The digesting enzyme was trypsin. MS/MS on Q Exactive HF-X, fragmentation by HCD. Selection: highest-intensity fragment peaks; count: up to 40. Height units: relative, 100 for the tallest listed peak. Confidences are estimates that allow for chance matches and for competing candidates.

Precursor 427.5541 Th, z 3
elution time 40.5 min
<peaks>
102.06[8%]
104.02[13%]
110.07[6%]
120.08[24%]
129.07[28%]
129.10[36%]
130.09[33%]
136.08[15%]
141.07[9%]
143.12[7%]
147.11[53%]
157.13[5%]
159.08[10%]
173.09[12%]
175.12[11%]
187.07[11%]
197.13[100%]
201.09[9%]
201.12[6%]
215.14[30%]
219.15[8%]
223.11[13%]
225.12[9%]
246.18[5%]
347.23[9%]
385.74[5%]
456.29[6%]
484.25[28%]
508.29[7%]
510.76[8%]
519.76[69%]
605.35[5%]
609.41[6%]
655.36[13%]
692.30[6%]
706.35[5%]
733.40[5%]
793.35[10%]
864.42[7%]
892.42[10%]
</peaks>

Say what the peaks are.
ion	m/z
a1	102.06
imm(F)	120.08
y1-H2O	129.10
y1-NH3	130.09
y1	147.11
AD-CO internal	159.08
AD internal	187.07
TV internal	201.12
a2	215.14
b2-H2O	225.12
y2	246.18
y3	347.23
y8 2+	484.25
y9-H2O 2+	510.76
y9 2+	519.76

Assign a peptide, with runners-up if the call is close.
EIADSFRDTVK
Probability: 0.99

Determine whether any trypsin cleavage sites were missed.
No cut occurred after R7, so the count is 1.

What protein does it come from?
Uncharacterized protein (Esi_0209_0036, D7FQW4), residues 67 to 77.

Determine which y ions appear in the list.
y1, y2, y3, y8 and y9.